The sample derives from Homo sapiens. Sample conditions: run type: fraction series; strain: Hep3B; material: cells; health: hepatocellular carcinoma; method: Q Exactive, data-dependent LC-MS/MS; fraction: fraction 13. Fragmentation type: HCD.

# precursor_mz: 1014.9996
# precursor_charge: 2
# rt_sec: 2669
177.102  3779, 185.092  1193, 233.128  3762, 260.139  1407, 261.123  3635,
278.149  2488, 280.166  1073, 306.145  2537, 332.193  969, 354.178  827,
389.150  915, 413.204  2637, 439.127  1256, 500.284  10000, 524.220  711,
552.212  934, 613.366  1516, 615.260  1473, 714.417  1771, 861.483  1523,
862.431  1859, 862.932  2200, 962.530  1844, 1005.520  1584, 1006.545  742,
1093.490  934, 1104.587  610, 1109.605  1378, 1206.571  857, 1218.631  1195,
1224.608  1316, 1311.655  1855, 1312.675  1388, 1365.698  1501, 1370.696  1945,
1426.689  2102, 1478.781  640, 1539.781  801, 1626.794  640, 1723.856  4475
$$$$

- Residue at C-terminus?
  Residue: lysine (K).

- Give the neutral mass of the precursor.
  Multiplying (m/z − 1.00728) by 2 gives a neutral mass of 2027.985 Da.

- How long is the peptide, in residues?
  Residue count: 19.

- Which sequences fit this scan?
  GFTPSLDSDFTFTLPAGQK (0.99)

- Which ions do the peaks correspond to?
  * 332.193 = y3
* 500.284 = y5
* 613.366 = y6
* 714.417 = y7
* 861.483 = y8
* 962.530 = y9
* 1109.605 = y10
* 1311.655 = y12
* 1426.689 = y13
* 1539.781 = y14
* 1723.856 = y16
* 862.431 = y16^2+
* 306.145 = b3
* 177.102 = a2
* 278.149 = a3
* 185.092 = internal PS
* 354.178 = internal PAGQ
* 413.204 = internal PSLD
* 615.260 = internal PSLDSD
* 862.932 = y16^2+ iso1

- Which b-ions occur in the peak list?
  b3.